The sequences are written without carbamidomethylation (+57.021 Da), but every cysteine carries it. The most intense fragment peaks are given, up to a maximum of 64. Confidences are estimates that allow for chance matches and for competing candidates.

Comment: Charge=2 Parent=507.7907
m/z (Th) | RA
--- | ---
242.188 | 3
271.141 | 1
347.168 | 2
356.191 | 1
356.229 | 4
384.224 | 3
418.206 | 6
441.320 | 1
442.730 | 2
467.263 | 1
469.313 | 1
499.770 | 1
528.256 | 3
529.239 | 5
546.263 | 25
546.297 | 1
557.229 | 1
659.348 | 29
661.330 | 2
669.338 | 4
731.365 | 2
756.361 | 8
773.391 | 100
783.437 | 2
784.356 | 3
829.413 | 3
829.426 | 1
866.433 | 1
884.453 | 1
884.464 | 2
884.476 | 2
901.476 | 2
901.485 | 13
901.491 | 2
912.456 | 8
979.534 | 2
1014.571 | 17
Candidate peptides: {"LKNIQADGR": "almost certain"}
Error: +5.0 ppm; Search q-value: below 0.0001; Taxon: Chryseobacterium nematophagum; Observed mass: 1013.567 Da; Residues whose order the peaks leave open: G8-R9
Peak labels: {"347.17": "y3", "418.21": "y4", "546.26": "y5", "659.35": "y6", "773.39": "y7", "901.49": "y8", "242.19": "b2", "356.23": "b3", "469.31": "b4", "783.44": "b7", "528.26": "y5-H2O", "529.24": "y5-NH3", "756.36": "y7-NH3", "884.45": "y8-NH3", "442.73": "y8-NH3++", "441.32": "a4", "1014.57": "precursor", "356.19": "int. NIQ"}

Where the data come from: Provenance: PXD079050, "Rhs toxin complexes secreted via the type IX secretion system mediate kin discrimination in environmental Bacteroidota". Sample source (organism): Chryseobacterium nematophagum. Conditions of this sample: material: culture supernatant (secreted proteins); genotype: wild type; time: overnight culture; extract: TCA precipitation. The peptides come from proteins digested with trypsin. The mass spectrometer was timsTOF HT.